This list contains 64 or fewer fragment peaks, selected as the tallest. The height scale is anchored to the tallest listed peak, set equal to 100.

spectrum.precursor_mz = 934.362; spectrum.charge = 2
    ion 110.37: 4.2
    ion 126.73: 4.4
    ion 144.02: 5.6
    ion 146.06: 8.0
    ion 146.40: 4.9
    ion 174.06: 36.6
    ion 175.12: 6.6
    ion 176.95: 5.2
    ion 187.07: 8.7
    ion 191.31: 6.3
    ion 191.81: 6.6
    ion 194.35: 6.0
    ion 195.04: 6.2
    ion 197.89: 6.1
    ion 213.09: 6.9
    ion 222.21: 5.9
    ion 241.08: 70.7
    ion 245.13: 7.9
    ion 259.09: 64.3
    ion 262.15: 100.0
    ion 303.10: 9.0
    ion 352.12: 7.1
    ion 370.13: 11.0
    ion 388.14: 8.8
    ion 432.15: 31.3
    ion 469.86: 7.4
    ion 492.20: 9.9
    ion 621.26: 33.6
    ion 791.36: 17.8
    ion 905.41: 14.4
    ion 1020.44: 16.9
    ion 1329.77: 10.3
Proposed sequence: (+42.01)-MEEEGTEDNGLEDDSR [0.99]
Mods: acetylation on the N-terminus
Calculated monoisotopic mass: 1866.7061 Da
Intensity explained: 79%
Protein match: Scaffold attachment factor B2 (SAFB2, Q14151)
Species: Homo sapiens
Observed mass: 1866.709 Da
Order not shown by the fragments: E4-E7, G10-L11
Matched peaks: 146.06 (a(1)); 174.06 (b(1)); 175.12 (y(1)); 187.07 (int(EG)); 241.08 (int(EE-H2O)); 245.13 (y(2)-NH3); 259.09 (int(EE)); 262.15 (y(2)); 303.10 (b(2)); 432.15 (b(3)); 492.20 (y(4)); 621.26 (y(5)); 791.36 (y(7)); 905.41 (y(8)); 1020.44 (y(9))

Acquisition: The sample derives from Homo sapiens. The sample was digested using trypsin. Precursor fragmentation: HCD.